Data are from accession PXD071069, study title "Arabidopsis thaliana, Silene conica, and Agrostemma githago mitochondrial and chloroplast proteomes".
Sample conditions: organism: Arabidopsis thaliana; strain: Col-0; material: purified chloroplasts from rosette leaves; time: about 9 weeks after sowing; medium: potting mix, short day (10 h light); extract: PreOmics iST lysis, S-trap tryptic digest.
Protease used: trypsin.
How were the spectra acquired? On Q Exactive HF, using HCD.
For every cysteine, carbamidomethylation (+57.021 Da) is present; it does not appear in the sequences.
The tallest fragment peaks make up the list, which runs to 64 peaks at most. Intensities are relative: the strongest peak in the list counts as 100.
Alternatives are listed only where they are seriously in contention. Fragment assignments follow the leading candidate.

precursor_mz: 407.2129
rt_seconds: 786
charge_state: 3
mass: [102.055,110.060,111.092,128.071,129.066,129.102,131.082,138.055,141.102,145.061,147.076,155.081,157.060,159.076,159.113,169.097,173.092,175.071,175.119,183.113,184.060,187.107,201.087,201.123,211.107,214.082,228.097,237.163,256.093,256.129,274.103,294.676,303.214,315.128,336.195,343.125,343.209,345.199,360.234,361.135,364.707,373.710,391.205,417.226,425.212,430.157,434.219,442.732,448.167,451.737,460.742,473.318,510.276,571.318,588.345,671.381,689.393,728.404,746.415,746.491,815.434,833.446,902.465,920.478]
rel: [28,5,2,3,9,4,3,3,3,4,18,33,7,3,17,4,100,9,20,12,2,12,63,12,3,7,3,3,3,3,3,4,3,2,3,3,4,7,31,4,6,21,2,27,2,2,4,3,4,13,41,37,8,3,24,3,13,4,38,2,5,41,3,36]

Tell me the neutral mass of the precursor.
From (m/z − 1.00728) × 3 we get 1218.617 Da.

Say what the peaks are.
175.119 [y1 +R] | 303.214 [y2 +K] | 360.234 [y3 +G] | 473.318 [y4 +I] | 237.163 [y4^2] | 588.345 [y5 +D] | 294.676 [y5^2] | 689.393 [y6 +T] | 345.199 [y6^2] | 746.415 [y7 +G] | 373.710 [y7^2] | 833.446 [y8 +S] | 417.226 [y8^2] | 920.478 [y9 +S] | 460.742 [y9^2] | 510.276 [y10^2 +V] | 201.087 [b2 +AE] | 343.209 [y3-17] | 571.318 [y5-17] | 671.381 [y6-18] | 336.195 [y6-18^2] | 728.404 [y7-18] | 364.707 [y7-18^2] | 815.434 [y8-18] | 902.465 [y9-18] | 451.737 [y9-18^2] | 173.092 [a2] | 131.082 [internal-GT-28] | 145.061 [internal-SG] | 147.076 [internal-SS-28] | 157.060 [internal-SS-18] | 159.076 [internal-GT] | 159.113 [internal-VS-28] | 169.097 [internal-VS-18] | 175.071 [internal-SS] | 187.107 [internal-VS] | 256.093 [internal-GTD-18] | 274.103 [internal-GTD] | 361.135 [internal-SGTD] | 102.055 [immonium E]

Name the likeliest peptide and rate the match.
#1 AEVSSGTDIGKR (0.99)

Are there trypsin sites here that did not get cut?
The chain stayed uncut after K11, which makes 1.